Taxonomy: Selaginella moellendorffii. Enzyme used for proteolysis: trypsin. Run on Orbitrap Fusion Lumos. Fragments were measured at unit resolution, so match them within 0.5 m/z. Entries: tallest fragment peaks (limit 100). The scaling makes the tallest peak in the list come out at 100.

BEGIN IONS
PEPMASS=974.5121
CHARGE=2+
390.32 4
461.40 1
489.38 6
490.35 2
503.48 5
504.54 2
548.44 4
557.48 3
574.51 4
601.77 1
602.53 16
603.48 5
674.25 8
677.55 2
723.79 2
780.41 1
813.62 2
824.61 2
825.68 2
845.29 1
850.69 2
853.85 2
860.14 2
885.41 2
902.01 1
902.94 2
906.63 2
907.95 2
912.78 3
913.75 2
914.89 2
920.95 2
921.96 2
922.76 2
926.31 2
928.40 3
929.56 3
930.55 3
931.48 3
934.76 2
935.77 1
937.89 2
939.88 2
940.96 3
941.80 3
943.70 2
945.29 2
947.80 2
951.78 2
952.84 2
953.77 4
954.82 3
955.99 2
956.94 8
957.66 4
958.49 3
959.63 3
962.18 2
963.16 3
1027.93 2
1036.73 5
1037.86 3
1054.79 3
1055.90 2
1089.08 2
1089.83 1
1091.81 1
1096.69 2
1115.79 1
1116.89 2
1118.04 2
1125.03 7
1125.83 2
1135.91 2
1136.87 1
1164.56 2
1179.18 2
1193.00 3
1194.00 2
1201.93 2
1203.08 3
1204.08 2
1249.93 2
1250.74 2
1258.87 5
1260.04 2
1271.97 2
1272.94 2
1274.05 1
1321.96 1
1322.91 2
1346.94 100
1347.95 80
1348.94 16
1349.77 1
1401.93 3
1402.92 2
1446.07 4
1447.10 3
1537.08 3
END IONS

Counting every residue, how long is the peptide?
Length: 19 residues.

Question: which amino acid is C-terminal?
R (arginine).

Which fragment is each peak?
1036.73 y10 | 1249.93 y13 +GGV | 1346.94 y14 +P | 674.25 y14(2+) | 1446.07 y15 +V | 723.79 y15(2+) | 390.32 b3 +IFE | 602.53 b5 +LV | 912.78 b9 | 574.51 a5 | 603.48 b5 M+1 | 913.75 b9 M+1 | 1037.86 y10 M+1 | 1250.74 y13 M+1 | 1347.95 y14 M+1 | 1447.10 y15 M+1

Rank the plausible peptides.
IFELVPGGVDASIEAAGFR (confidence 99%)

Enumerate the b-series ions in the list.
b3, b5 and b9.

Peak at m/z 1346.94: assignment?
m/z 1346.94 is identified as y14, representing the last 14 residues (PGGVDASIEAAGFR), charge 1+.